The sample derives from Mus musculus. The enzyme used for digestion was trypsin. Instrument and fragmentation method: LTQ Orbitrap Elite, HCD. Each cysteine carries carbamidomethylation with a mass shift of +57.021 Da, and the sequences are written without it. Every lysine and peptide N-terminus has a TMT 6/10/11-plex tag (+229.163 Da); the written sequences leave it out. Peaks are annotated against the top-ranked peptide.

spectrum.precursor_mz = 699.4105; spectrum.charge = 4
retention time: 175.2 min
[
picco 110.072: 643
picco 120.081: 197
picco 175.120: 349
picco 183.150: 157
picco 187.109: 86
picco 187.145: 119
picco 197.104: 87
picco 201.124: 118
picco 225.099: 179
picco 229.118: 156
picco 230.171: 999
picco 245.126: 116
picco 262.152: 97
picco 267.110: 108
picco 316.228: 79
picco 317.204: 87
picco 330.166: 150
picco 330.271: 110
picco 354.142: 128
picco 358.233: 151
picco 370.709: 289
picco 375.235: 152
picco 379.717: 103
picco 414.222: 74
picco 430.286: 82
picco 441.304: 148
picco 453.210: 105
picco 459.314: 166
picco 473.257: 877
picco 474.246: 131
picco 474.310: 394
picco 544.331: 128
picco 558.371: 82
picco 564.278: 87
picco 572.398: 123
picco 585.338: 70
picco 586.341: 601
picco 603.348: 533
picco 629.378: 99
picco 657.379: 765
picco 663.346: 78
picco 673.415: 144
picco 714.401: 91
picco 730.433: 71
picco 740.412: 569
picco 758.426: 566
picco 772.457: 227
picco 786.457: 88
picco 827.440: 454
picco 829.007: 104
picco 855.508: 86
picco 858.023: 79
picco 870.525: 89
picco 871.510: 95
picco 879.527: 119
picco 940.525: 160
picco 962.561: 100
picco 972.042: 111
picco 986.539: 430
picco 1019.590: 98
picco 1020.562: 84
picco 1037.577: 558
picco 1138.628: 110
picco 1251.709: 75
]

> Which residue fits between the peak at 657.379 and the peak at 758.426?
Measured gap 101.047 versus residue mass 101.048: a match to threonine (T).

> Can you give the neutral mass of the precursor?
M = (m/z − 1.00728) × 4 = 2793.613 Da.

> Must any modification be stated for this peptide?
Modifications to report: none.

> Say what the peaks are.
mz,ion
110.072,immonium H
175.120,y1
197.104,internal SH-CO
201.124,internal VT
225.099,internal SH
229.118,internal DL
230.171,tag ion
245.126,y2-NH3
262.152,y2
267.110,internal HE
330.166,internal TLD
354.142,internal SHE
358.233,b1
370.709,y6++
375.235,y3
414.222,y7++
441.304,internal TK-H2O
453.210,internal SHEV
459.314,internal TK
473.257,b2
474.310,y4
564.278,internal PLSHE
572.398,internal TKL
585.338,y5-H2O
586.341,b3
603.348,y5
657.379,b4
663.346,internal PLSHEV
673.415,internal DVTK
730.433,a5
740.412,y6
758.426,b5
772.457,b10++
827.440,y7
829.007,b11++
855.508,y13++
870.525,b12-H2O++
871.510,b6
879.527,b12++
940.525,y8
962.561,y15++
986.539,b7
1019.590,b15-NH3++
1037.577,y9
1138.628,y10
1251.709,y11

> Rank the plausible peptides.
QDLATLDVTKLTPLSHEVISR [secure]